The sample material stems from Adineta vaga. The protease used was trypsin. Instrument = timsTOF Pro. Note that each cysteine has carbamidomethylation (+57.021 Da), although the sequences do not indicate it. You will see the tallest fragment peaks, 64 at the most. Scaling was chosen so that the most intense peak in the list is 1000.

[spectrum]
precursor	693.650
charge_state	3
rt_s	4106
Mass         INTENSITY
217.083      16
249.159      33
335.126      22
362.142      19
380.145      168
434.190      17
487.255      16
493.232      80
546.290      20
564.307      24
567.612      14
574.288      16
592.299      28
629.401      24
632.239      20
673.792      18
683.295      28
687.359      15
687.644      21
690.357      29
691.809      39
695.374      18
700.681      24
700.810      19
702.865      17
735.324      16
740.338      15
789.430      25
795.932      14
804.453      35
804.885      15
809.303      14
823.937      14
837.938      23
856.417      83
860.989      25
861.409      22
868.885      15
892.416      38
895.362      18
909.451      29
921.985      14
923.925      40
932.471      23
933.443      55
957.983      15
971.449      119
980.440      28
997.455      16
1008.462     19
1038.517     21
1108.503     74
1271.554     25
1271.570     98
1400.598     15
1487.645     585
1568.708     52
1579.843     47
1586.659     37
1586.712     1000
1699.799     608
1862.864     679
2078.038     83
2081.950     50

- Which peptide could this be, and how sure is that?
  SEYIVSEYHDYFEEIR
P(correct): 0.99

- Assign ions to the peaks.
  217.083,b2
380.145,b3
493.232,b4
546.290,y4
564.307,a5
574.288,b5-H2O
592.299,b5
687.644,p-H2O(3+)
691.809,y10-H2O(2+)
700.810,y10(2+)
735.324,y11-H2O(2+)
856.417,y6
1108.503,b9
1271.570,y9
1487.645,y11
1568.708,y12-H2O
1586.712,y12
1699.799,y13
1862.864,y14

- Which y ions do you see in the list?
  y4, y6, y9, y10, y11, y12, y13 and y14.